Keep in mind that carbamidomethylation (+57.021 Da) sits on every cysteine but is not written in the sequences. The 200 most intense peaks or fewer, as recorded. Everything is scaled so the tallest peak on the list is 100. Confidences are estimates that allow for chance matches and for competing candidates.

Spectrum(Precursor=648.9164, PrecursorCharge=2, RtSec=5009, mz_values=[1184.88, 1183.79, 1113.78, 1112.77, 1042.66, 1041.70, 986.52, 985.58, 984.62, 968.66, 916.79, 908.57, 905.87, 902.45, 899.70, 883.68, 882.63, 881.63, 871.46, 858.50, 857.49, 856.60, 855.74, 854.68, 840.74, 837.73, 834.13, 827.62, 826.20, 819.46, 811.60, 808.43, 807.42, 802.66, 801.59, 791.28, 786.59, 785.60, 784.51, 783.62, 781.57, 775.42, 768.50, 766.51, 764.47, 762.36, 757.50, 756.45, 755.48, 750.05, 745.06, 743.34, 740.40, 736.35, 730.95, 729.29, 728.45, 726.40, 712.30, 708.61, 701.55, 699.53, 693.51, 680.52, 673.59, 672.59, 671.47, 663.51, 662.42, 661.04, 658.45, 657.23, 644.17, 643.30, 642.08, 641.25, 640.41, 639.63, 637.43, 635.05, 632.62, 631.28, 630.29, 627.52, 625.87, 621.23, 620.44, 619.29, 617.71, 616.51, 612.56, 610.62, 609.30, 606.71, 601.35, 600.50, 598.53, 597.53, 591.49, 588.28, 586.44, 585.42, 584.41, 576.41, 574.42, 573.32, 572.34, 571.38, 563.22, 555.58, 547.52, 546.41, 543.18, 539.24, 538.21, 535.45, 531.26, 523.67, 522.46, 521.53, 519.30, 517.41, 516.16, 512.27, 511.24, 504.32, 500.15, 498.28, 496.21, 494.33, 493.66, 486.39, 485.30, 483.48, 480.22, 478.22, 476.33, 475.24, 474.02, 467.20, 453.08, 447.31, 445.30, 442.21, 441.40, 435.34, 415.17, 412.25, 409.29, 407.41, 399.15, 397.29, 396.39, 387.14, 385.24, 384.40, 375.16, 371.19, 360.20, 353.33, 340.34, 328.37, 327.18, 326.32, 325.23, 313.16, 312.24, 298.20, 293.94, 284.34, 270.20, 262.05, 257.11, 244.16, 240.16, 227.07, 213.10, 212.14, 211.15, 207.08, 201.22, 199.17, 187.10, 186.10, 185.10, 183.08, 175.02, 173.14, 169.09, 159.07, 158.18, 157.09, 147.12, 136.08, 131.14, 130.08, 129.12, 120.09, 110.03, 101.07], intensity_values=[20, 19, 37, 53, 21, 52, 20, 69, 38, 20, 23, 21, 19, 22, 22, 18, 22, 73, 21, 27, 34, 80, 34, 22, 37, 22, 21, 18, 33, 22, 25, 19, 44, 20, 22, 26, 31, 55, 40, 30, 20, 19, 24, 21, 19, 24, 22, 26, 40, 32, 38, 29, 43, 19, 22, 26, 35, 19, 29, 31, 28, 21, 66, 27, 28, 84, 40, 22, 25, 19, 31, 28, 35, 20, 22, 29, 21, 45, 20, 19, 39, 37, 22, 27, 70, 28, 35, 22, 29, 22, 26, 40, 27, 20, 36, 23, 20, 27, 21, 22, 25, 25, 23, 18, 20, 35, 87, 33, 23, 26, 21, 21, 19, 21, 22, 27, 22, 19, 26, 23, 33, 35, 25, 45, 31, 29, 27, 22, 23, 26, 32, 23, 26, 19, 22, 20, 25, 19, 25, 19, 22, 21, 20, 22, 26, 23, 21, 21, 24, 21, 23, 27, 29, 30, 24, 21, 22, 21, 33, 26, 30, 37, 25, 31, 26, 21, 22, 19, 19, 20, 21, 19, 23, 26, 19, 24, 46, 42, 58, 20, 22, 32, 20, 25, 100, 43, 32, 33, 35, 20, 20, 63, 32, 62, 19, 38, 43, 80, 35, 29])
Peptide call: IAAGQAISVLLLK
Confidence: 99%
PTMs: none | Calculated mass: 1295.8177 Da | Precursor mass error: +0.4 ppm | Intensity explained: 15% | Backbone bonds with an ion: 10 of 12 | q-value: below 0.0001 | From protein: GCN1, putative (TGME49_231480, S8GK91)
Marked peaks: 147.12 = y1, 486.39 = y4, 585.42 = y5, 672.59 = y6, 785.60 = y7, 856.60 = y8, 984.62 = y9, 1041.70 = y10, 1112.77 = y11, 1183.79 = y12, 185.10 = b2, 512.27 = b6, 129.12 = y1-H2O, 494.33 = b6-H2O, 157.09 = a2, 673.59 = y6 iso1, 786.59 = y7 iso1, 857.49 = y8 iso1, 1042.66 = y10 iso1, 1113.78 = y11 iso1

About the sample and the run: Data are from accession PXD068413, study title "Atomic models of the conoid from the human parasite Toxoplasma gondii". The sample was taken from Toxoplasma gondii. The protease here was trypsin. Tandem mass spectra were obtained on Orbitrap Eclipse. MS2 resolution: low (0.5 m/z tolerance).